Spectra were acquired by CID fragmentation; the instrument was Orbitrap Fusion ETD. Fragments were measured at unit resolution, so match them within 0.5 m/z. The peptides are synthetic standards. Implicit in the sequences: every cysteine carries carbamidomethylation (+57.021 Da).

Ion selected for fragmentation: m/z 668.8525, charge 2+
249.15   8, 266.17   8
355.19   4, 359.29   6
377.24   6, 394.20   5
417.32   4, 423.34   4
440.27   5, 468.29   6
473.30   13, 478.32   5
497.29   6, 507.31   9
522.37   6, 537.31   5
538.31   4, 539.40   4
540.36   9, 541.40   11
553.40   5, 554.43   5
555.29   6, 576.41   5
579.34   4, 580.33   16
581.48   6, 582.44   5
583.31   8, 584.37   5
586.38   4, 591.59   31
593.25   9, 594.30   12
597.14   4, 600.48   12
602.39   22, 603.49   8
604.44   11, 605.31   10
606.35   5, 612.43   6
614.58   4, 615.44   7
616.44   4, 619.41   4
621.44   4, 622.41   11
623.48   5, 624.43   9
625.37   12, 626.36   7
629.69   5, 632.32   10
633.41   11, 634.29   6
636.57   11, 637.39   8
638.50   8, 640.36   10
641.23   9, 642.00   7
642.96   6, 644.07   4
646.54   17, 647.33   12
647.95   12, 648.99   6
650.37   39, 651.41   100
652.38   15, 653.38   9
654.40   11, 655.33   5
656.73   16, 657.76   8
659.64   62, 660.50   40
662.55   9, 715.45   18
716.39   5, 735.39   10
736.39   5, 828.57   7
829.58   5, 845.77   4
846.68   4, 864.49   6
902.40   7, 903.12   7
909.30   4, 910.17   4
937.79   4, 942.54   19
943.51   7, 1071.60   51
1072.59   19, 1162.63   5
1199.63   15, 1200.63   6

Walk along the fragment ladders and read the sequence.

Precursor m/z 668.8525, charge 2+, neutral mass 1335.690 Da.

y ladder, read from the C-terminal end, beginning with water plus a proton (19.018):
y? 359.29: +340.27 = a gap, not read here
y? 473.30: +114.01 = N
y? 602.39: +129.09 = E
y? 715.45: +113.06 = L/I
y? 828.57: +113.12 = L/I
y? 942.54: +113.97 = N
y? 1071.60: +129.06 = E
y? 1199.63: +128.03 = K/Q
Delta mass, final y ion to intact peptide (MH+): 137.07 = H

b ladder as read from the N-terminus, with a proton (1.007) as the base:
b2 266.17: +265.16 = maybe H + K/Q; order not shown
b? 622.41: +356.24 = a gap, not read here
b? 735.39: +112.98 = L/I
b? 864.49: +129.10 = E
b? 1162.63: +298.14 = a gap, not read here
Between the last b ion and the whole peptide (MH+ - H2O): 156.06 = R

From b 1162.63, y 359.29 and the neutral mass: 184.22 = maybe A + L/I, or P + S; order not shown

What the steps support is H(K/Q)ENLLEN<184.22>R; they leave the rest open. Any L could be I.

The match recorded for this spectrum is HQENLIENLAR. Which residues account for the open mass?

LA accounts for the 184.22 gap (calc. 184.121).
Peptide mass: 1335.690 Da (calculated).

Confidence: confident, 99%
Interpreted peaks: 359.29 y3; 473.30 y4; 602.39 y5; 715.45 y6; 828.57 y7; 942.54 y8; 1071.60 y9; 1199.63 y10; 600.48 y10^2; 266.17 b2; 622.41 b5; 735.39 b6; 864.49 b7; 1162.63 b10; 591.59 y10-H2O^2; 249.15 b2-NH3; 377.24 b3-H2O; 594.30 a5; 659.64 precursor-H2O^2; 603.49 y5 isotope; 623.48 b5 isotope; 716.39 y6 isotope; 736.39 b6 isotope; 829.58 y7 isotope; 943.51 y8 isotope; 1072.59 y9 isotope; 1200.63 y10 isotope